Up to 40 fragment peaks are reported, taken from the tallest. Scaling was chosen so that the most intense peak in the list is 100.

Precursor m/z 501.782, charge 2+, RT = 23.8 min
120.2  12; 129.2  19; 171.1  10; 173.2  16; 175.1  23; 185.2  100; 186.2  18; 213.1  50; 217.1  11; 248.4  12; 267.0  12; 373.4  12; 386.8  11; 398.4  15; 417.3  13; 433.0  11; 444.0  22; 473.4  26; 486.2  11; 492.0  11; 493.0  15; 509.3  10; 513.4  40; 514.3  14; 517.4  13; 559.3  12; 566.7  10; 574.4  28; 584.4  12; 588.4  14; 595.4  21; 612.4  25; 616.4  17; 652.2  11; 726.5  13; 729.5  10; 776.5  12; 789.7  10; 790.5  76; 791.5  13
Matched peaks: 175.1 (y1+), 185.2 (a2+), 213.1 (b2+), 473.4 (y5+), 493.0 (precursor-H2O++), 574.4 (y6+), 790.5 (y8+), 791.5 (y8+ isotope)
Candidates:
1. LVSETGVAAR | 90%
Modified residues: none
Share of listed intensity explained: 42%
Bonds covered: 4 of 9
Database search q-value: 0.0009
Observed mass: 1001.549 Da

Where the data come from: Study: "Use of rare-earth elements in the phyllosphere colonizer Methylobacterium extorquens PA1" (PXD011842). The sample analysed here came from Methylorubrum extorquens PA1. Sample conditions: strain: PA1; material: bacterial cells; setting: in planta (Arabidopsis thaliana phyllosphere). enzyme=trypsin. Precursors were fragmented using HCD; instrument: Orbitrap Fusion. Expect fragment mass errors of up to 0.5 m/z.